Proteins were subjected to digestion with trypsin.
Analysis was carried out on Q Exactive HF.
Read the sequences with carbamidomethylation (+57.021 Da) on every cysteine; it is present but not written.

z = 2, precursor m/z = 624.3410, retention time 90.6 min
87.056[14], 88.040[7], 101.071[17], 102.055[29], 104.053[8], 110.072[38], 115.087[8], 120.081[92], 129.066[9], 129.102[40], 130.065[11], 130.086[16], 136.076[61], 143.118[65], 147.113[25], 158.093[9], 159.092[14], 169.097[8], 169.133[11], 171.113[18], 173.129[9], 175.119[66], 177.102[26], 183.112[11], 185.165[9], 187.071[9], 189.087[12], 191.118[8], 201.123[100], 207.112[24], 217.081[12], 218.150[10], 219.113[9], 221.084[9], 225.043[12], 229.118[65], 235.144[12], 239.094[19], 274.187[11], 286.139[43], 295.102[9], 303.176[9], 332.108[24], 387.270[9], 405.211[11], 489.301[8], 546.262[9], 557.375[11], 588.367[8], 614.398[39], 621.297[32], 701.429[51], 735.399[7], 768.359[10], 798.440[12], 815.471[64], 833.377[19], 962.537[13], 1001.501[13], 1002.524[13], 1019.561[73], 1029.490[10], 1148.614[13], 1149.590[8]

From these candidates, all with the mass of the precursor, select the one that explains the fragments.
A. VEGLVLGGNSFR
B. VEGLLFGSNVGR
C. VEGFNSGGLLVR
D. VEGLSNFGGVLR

C - VEGFNSGGLLVR. Match counts for b and y ions: 6 for A, 6 for B, 12 for C and 7 for D.

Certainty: 0.99
Peak identities: 201.123 -> a2 | 120.081 -> imm F | 1019.561 -> y10 | 175.119 -> y1 | 229.118 -> b2 | 143.118 -> int(GL-CO) | 815.471 -> y8 | 701.429 -> y7 | 286.139 -> b3 | 614.398 -> y6 | 102.055 -> imm E | 171.113 -> int(GL) | 87.056 -> imm N | 962.537 -> y9 | 1148.614 -> y11 | 798.440 -> y8-NH3 | 274.187 -> y2 | 557.375 -> y5 | 158.093 -> y1-NH3 | 187.071 -> int(EG) | 387.270 -> y3